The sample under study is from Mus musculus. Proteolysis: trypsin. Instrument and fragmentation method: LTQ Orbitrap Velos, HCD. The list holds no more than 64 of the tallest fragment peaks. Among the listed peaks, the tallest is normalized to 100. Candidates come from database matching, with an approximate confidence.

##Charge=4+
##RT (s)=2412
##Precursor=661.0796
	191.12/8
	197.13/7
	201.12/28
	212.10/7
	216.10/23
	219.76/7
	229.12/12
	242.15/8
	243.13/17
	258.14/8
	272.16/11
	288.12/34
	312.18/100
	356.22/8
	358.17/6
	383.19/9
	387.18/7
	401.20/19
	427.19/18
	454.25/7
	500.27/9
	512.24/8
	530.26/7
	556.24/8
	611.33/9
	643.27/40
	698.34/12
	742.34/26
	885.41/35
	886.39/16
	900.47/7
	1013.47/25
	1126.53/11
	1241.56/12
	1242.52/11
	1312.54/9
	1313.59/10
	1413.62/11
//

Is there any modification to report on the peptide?
Yep: methylation on E18.

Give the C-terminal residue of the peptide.
Arginine, written R.

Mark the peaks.
312.18 [y2]; 556.24 [y4]; 643.27 [y5]; 742.34 [y6]; 885.41 [y7]; 1013.47 [y8]; 1126.53 [y9]; 1241.56 [y10]; 1413.62 [y12]; 272.16 [b3]; 387.18 [b4]; 500.27 [b5]; 900.47 [b9]; 698.34 [b7-H2O]; 216.10 [internal-SQ]; 229.12 [internal-DL]; 242.15 [internal-QL]; 243.13 [internal-LE]; 288.12 [internal-TAD]; 401.20 [internal-ESLA]

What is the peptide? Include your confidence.
1. TAVDLESLASQLTADLQE(me)VSEDHR (90%)

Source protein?
Retinol-binding protein 3 (Rbp3, P49194), residues 673 to 696.

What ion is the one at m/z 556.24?
The ion y4 accounts for m/z 556.24: the last 4 residues (EDHR), charge 1+.